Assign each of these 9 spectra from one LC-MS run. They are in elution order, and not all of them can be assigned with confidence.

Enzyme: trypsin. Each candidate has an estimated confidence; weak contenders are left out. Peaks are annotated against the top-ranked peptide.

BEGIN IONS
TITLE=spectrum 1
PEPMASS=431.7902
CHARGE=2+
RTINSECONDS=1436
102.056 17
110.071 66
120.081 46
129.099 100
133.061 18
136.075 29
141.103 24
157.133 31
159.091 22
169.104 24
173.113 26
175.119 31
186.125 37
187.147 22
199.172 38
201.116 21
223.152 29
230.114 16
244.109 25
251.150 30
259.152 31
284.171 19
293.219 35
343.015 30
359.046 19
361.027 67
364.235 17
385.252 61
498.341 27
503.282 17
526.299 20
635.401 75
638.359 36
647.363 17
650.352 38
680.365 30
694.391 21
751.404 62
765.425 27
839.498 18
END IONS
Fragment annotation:
110.07  imm(H)
175.12  y1
364.24  b3
385.25  y3
498.34  y4
635.40  y5
Proposed peptide: LIHIPIR with an M+1 precursor [0.45] / ILHLPLR with an M+1 precursor [0.45]
Precursor neutral mass: 861.566 Da (M+1 peak)

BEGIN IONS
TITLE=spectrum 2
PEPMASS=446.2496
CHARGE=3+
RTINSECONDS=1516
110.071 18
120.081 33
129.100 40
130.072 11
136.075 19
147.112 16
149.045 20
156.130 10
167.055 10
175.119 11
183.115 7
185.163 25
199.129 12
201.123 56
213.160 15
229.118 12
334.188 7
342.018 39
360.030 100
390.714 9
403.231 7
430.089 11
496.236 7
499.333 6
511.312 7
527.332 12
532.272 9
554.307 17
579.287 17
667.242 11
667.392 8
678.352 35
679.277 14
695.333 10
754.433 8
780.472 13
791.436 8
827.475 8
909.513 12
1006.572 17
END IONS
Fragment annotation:
110.07  imm(H)
147.11  y1
201.12  a2
229.12  b2
554.31  y5
667.39  y6
780.47  y7
909.51  y8
1006.57  y9
Proposed peptide: DLTPELIHQAAK with an M+1 precursor [0.99]
Theoretical neutral mass: 1334.7194 Da | Precursor neutral mass: 1335.727 Da (M+1 peak)

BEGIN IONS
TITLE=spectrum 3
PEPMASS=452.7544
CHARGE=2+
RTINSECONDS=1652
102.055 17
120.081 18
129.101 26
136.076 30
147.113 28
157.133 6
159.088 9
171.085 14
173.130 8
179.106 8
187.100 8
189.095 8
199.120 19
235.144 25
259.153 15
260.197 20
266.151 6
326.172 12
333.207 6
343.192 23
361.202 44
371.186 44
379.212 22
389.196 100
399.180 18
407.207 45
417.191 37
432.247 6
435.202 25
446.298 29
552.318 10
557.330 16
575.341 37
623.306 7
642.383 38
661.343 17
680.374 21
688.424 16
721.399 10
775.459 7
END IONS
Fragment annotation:
102.06  a1
129.10  y1-H2O
147.11  y1
260.20  y2
446.30  y4
557.33  y5-H2O
575.34  y5
688.42  y6
775.46  y7
Proposed peptide: ESLESVLK [0.99]
Theoretical neutral mass: 903.4913 Da | Error: +3.2 ppm | Precursor neutral mass: 903.494 Da

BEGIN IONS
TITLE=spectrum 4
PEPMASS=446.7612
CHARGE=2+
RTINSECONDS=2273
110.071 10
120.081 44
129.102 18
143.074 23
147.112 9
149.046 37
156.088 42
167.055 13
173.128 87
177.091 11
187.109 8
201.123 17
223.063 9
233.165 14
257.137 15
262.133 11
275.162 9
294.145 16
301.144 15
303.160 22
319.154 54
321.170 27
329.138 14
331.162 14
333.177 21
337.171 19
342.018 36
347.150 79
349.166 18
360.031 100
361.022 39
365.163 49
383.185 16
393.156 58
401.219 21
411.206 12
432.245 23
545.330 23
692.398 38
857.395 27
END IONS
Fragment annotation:
120.08  imm(F)
129.10  y1-H2O
147.11  y1
173.13  a2
201.12  b2
333.18  y3
432.25  y4
545.33  y5
692.40  y6
Proposed peptide: SLFLVADK [0.90]
Theoretical neutral mass: 891.5066 Da | Error: +1.4 ppm | Precursor neutral mass: 891.508 Da

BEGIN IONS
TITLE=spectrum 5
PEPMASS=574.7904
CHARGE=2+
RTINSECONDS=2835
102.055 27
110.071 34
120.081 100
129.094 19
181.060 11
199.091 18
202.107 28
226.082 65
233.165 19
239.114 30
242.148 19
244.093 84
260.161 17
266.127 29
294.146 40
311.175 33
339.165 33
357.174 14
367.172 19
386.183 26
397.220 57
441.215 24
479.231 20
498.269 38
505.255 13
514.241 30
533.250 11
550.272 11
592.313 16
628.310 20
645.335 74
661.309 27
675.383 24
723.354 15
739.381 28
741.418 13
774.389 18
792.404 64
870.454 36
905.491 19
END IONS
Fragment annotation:
102.06  a1
110.07  imm(H)
120.08  imm(F)
226.08  b2-H2O
239.11  internal-TH
242.15  y2-H2O
244.09  b2
260.16  y2
266.13  internal-HQ
339.17  b3-H2O
357.17  b3
367.17  internal-THQ
386.18  internal-FTH
397.22  y3
498.27  y4
514.24  internal-FTHQ
533.25  internal-FFTH
628.31  y5-NH3
645.34  y5
774.39  y6-H2O
792.40  y6
905.49  y7
Proposed peptide: ENLFFTHQL [0.99]
Theoretical neutral mass: 1147.5662 Da | Error: +0.0 ppm | Precursor neutral mass: 1147.566 Da

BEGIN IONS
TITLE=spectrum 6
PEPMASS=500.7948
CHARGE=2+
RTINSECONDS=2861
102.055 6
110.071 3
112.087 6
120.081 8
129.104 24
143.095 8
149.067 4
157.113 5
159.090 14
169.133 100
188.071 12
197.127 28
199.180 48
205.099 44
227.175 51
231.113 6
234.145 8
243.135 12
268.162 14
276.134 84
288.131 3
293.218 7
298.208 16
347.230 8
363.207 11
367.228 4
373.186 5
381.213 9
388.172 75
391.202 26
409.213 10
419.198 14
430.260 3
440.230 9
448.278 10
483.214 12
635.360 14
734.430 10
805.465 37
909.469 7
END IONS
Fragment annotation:
129.10  y1-H2O
159.09  imm(W)
169.13  a2
197.13  b2
234.15  y2
268.16  b3
347.23  y3
367.23  b4
430.26  y4-H2O
448.28  y4
Proposed peptide: [Delta:H(2)C(2)]-AVAVWTLSK [0.65] / something unlisted [0.35]
Precursor neutral mass: 999.575 Da

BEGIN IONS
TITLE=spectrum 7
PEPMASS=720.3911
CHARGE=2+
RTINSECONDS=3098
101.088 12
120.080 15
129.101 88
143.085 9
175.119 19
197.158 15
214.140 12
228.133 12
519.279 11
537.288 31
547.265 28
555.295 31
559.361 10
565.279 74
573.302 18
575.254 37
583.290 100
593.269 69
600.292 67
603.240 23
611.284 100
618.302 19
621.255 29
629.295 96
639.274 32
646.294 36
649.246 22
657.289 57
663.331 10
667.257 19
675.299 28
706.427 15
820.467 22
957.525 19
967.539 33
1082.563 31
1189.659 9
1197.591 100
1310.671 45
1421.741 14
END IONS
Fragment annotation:
120.08  imm(F)
175.12  y1
559.36  y5
706.43  y6
820.47  y7
967.54  y8
1082.56  y9
1197.59  y10
1310.67  y11
Proposed peptide: KIDDFNFGTLLR with an M+1 precursor [0.99]
Theoretical neutral mass: 1437.7616 Da | Precursor neutral mass: 1438.768 Da (M+1 peak)

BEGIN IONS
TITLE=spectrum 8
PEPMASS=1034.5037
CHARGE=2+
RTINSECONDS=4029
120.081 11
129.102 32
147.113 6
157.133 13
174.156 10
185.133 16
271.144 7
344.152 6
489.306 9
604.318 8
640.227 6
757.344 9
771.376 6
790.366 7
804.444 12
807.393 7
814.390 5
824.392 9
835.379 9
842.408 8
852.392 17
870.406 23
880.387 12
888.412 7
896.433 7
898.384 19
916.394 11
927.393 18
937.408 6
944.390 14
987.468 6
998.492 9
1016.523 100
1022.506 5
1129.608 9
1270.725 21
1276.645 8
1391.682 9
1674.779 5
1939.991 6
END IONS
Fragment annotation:
120.08  imm(F)
129.10  y1-H2O
147.11  y1
157.13  a2
489.31  y4
604.32  y5
790.37  b7
804.44  y7
937.41  b8
1016.52  y9
1129.61  y10
1276.65  y11
1391.68  y12
Proposed peptide: ALLDDFDM[Oxidation]IPDSLDTQIK with an M+2 precursor [0.90]
Theoretical neutral mass: 2064.9925 Da | Precursor neutral mass: 2066.993 Da (M+2 peak)

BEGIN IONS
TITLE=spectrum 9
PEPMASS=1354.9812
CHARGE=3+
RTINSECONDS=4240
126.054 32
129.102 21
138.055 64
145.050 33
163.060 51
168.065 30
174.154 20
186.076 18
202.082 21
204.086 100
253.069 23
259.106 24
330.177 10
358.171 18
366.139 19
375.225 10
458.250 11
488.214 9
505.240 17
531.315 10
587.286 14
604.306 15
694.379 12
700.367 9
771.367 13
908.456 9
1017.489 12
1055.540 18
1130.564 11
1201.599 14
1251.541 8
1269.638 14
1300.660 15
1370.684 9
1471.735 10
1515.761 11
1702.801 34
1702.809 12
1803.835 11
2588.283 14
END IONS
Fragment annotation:
129.10  y1-H2O
202.08  b2
259.11  b3
330.18  a4
358.17  b4
488.21  b5-NH3
505.24  b5
587.29  b6-NH3
604.31  b6
700.37  b7-NH3
1130.56  b11
1251.54  y9
1702.80  y13
1803.84  y14
Proposed peptide: NSGVFVIGDLQDNLYSGEVSYTPLLQNDNHYWQM[Oxidation]K with an M+2 precursor [0.65] / NSGVFVIGDLQDNLYSGEVSYTP[Oxidation]LLQNDNHYWQMK with an M+2 precursor [0.10] / NSGVFVIGDLQDNLYSGEVSYTPLLQNDNHYW[Oxidation]QMK with an M+2 precursor [0.05] / something unlisted [0.20]
Precursor neutral mass: 4061.922 Da (M+2 peak)